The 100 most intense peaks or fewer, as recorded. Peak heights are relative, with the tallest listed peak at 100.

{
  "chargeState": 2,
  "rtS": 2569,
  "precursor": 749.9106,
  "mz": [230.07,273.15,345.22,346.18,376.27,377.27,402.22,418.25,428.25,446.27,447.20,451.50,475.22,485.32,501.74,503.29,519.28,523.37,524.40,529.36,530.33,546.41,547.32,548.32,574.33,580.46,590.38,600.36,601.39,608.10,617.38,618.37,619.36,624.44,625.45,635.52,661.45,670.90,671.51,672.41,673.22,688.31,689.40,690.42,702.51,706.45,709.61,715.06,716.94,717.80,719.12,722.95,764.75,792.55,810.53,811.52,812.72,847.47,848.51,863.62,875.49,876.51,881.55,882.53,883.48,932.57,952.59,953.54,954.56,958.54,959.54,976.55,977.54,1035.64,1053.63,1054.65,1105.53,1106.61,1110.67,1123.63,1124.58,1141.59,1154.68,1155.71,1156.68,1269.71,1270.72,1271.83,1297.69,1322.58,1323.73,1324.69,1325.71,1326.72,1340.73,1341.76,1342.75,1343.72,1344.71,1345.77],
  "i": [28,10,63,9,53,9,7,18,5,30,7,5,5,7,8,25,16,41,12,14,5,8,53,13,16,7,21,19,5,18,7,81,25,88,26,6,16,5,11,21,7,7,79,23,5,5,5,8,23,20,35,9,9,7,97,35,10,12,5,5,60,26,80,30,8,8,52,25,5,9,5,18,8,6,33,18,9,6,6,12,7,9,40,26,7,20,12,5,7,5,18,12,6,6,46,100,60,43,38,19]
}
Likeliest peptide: [TMT6plex]-DTTAAGETFK[TMT6plex]
Certainty: 0.99
Error: -0.9 ppm; Bond coverage: 8 of 9; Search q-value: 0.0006; Taxon: Pelagomonas calceolata; Order taken from the database: G6-E7
Interpreted peaks:
376.27,y1
523.37,y2
624.44,y3
810.53,y5
881.55,y6
952.59,y7
1053.63,y8
1154.68,y9
345.22,b1
446.27,b2
547.32,b3
618.37,b4
689.40,b5
875.49,b7
976.55,b8
1123.63,b9
792.55,y5-H2O
863.62,y6-H2O
1035.64,y8-H2O
428.25,b2-H2O
529.36,b3-H2O
600.36,b4-H2O
958.54,b8-H2O
1105.53,b9-H2O
418.25,a2
519.28,a3
590.38,a4
661.45,a5
847.47,a7
377.27,y1 13C
447.20,b2 13C
524.40,y2 13C
548.32,b3 13C
619.36,b4 13C
625.45,y3 13C
690.42,b5 13C
811.52,y5 13C
876.51,b7 13C
882.53,y6 13C
953.54,y7 13C
977.54,b8 13C
1054.65,y8 13C
1124.58,b9 13C
1155.71,y9 13C

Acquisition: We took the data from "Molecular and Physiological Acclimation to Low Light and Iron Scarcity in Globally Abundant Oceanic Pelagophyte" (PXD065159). Species of origin: Pelagomonas calceolata. The protein sample was treated with trypsin for digestion. Precursors were fragmented using CID; instrument: LTQ Orbitrap Velos. Expect fragment mass errors of up to 0.5 m/z.